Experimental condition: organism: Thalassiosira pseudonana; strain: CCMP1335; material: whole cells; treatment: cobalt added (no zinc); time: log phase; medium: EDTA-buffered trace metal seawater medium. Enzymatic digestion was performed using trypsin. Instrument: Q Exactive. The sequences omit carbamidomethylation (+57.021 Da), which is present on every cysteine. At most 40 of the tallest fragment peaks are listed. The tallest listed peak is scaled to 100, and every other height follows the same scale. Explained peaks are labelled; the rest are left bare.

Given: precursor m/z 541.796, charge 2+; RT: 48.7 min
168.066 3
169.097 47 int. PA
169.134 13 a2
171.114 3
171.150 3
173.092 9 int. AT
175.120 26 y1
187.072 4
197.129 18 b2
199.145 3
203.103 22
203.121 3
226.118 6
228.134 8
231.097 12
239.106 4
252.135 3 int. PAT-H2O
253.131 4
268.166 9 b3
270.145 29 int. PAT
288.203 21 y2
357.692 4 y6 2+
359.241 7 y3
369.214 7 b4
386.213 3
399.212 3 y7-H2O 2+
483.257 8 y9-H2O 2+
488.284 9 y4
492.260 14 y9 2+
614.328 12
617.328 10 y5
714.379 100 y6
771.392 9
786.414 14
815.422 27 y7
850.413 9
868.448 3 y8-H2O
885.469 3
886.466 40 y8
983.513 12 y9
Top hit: VPATPEEALR
Match confidence: high
Competing matches: none in contention
Formula: C47H79N13O16
Calculated mass: 1081.5768 Da
Explained intensity: 77%
Backbone bonds with an ion: 9 of 9
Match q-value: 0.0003
Precursor neutral mass: 1081.577 Da
Order not fixed by the main ion series: none